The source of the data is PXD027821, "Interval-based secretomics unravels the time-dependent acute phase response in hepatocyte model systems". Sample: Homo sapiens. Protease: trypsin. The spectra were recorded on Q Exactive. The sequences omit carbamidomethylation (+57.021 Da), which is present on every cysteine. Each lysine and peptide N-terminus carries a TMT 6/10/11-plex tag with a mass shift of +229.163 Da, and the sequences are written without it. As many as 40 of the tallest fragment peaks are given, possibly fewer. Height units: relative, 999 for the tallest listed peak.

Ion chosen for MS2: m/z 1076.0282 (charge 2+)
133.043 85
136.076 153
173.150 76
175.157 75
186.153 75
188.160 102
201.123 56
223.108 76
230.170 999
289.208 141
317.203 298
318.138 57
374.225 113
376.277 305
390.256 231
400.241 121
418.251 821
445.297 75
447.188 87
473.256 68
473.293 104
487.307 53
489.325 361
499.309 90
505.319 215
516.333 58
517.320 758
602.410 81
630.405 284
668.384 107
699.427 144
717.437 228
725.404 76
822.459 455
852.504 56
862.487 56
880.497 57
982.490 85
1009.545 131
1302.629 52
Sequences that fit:
* STVISYECCPGYEK (99%)
Mods: only the fixed ones
Formula: C88[13C]8H149N19[15N]2O30S2
Theoretical neutral mass: 2150.0430 Da
Matched intensity: 88%
Bond coverage: 13 of 13
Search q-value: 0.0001
Fragment assignments: y1 (376.277); y2 (505.319); y3 (668.384); y4 (725.404); y5 (822.459); y6 (982.490); b1 (317.203); b2 (418.251); b3 (517.320); b4 (630.405); b5 (717.437); b6 (880.497); b7 (1009.545); y2-H2O (487.307); b2-H2O (400.241); b3-H2O (499.309); b5-H2O (699.427); b6-H2O (862.487); a1 (289.208); a2 (390.256); a3 (489.325); a4 (602.410); a6 (852.504); int. TV (201.123); int. PGYE (447.188); Imm-C(cam) (133.043); Imm-Y (136.076); cleaved tag (230.170)